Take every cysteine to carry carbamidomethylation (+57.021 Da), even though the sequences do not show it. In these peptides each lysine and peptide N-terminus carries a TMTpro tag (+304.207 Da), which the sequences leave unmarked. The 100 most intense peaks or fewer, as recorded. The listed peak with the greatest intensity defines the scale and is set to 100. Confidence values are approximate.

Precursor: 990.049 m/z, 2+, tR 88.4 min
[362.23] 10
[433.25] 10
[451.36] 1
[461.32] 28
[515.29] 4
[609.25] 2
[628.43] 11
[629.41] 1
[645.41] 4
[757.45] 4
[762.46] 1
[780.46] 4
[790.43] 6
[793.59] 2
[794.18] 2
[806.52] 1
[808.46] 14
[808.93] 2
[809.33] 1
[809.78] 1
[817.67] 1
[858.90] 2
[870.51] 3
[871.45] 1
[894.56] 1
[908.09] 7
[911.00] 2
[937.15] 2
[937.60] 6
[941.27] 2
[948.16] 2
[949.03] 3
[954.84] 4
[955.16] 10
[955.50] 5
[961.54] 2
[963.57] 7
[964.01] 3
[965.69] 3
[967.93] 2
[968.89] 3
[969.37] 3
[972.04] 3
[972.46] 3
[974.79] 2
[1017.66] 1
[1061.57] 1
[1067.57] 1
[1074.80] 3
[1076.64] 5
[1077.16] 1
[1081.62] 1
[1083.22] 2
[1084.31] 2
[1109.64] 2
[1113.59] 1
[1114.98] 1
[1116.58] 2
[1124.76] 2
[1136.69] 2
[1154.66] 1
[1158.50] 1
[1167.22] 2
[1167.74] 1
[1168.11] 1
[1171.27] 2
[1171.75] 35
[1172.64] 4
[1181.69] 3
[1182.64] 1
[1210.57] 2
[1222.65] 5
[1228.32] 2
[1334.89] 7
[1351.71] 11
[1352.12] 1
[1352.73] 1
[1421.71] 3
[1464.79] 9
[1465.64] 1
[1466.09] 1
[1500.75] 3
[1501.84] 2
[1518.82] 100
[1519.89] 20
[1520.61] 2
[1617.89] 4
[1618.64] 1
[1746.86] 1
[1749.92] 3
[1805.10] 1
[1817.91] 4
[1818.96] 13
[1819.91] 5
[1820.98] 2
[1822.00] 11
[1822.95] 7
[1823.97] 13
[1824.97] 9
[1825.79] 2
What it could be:
- GVPSYPGFIELPSGVR, 0.99
PTMs: only the fixed ones | Molecular formula: C86[13C]7H144N20[15N]2O25 | Monoisotopic mass: 1978.0849 Da | Intensity explained: 57% | Bond coverage: 9 of 15 | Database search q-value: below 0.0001 | From protein: 3-hydroxyacyl-CoA dehydrogenase PaaC (KY5_4117, A0A291QCF9) | Protein positions: 336-351 | Taxon: Streptomyces formicae | Order taken from the database: P6-F8, P12-R16
Identified fragments: b1 = 362.23, a2 = 433.25, b2 = 461.32, y5 = 515.29, y6 = 628.43, y6 M+1 = 629.41, b4 = 645.41, y7 = 757.45, a5 = 780.46, b5-H2O = 790.43, b5 = 808.46, y8 = 870.51, y8 M+1 = 871.45, b8 = 1109.64, y11 = 1171.75, y11 M+1 = 1172.64, b9 = 1222.65, b10 = 1351.71, y13 = 1421.71, b11 = 1464.79, b11 M+1 = 1465.64, y14-H2O = 1500.75, y14 = 1518.82, y14 M+1 = 1519.89, y15 = 1617.89

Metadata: Sample source (organism): Streptomyces formicae. Sample conditions: material: whole-cell biomass; medium: SFM agar; time: 5 days growth. Digestion protease: trypsin. Recorded with CID fragmentation (instrument: Orbitrap Eclipse). Fragment tolerance: 0.5 m/z.